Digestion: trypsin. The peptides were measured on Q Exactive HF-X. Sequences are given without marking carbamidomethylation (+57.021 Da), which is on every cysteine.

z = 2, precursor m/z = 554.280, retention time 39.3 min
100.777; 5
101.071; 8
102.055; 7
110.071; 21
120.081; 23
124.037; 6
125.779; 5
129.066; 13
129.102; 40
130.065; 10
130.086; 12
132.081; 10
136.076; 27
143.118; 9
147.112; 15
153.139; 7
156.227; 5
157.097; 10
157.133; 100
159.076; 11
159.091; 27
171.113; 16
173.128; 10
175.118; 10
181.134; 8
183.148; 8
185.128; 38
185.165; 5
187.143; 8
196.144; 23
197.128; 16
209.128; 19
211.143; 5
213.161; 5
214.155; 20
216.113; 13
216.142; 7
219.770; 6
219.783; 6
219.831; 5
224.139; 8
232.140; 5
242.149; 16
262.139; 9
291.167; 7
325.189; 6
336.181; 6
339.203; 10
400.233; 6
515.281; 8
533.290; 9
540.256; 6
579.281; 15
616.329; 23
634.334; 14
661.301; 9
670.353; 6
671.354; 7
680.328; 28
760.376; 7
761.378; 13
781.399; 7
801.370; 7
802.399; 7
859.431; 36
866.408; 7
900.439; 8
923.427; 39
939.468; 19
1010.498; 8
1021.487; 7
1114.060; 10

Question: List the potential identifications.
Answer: ALGWTGM(ox)LDK (firm)

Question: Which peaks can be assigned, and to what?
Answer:
* 129.102 = y1-H2O
* 130.086 = y1-NH3
* 147.112 = y1
* 157.133 = a2
* 159.091 = immonium W
* 185.128 = b2
* 214.155 = a3
* 224.139 = b3-H2O
* 242.149 = b3
* 262.139 = y2
* 515.281 = y5-CH4SO
* 579.281 = y5
* 616.329 = y6-CH4SO
* 680.328 = y6
* 859.431 = y8-CH4SO
* 866.408 = y7
* 923.427 = y8

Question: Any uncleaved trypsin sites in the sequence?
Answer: There are none.

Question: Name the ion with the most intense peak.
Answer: m/z 157.133 corresponds to a2, i.e. the first 2 residues (AL), charge 1+, minus CO.

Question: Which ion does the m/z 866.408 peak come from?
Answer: The signal at m/z 866.408 is annotated y7: the last 7 residues (WTGMLDK), charge 1+.

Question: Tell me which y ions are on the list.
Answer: y1, y2, y5, y6, y7 and y8.